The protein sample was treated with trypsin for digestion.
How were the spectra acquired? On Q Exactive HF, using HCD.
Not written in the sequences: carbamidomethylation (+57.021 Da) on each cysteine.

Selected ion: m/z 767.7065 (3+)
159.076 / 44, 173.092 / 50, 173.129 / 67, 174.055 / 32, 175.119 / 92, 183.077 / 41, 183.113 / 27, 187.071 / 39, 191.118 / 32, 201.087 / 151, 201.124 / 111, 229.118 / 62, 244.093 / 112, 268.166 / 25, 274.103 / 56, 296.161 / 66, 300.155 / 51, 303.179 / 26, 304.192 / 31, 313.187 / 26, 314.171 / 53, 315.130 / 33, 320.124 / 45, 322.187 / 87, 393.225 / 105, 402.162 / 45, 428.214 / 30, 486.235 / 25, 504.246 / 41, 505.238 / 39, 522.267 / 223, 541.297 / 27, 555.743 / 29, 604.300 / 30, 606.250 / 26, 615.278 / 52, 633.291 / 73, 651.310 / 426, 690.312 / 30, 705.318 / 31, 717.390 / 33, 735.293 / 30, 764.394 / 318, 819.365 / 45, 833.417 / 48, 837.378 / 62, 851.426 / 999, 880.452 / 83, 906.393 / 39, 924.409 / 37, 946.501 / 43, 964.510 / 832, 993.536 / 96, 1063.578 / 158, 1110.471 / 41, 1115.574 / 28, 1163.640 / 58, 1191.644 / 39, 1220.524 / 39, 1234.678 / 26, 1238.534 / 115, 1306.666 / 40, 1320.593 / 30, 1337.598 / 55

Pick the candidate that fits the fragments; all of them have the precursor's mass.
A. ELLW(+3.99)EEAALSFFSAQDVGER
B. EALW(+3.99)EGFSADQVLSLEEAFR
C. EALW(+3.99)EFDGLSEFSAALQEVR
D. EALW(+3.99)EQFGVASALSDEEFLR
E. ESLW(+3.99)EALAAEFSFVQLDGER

Best fit: B

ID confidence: 0.90
Fragment ions: 175.119 is y1, 322.187 is y2, 393.225 is y3, 522.267 is y4, 651.310 is y5, 764.394 is y6, 851.426 is y7, 964.510 is y8, 1063.578 is y9, 1191.644 is y10, 1306.666 is y11, 201.087 is b2, 314.171 is b3, 504.246 is b4, 633.291 is b5, 690.312 is b6, 837.378 is b7, 924.409 is b8, 1110.471 is b10, 1238.534 is b11, 1337.598 is b12, 505.238 is y4-NH3, 833.417 is y7-H2O, 946.501 is y8-H2O, 183.077 is b2-H2O, 296.161 is b3-H2O, 486.235 is b4-H2O, 615.278 is b5-H2O, 819.365 is b7-H2O, 906.393 is b8-H2O, 1220.524 is b11-H2O, 173.092 is a2, 159.076 is int SA, 173.129 is int LS-CO, 183.113 is int LS-H2O, 187.071 is int EG, 201.124 is int LS, 244.093 is int DQ, 274.103 is int SAD, 315.130 is int ADQ, 320.124 is int W(+3.99)E, 402.162 is int SADQ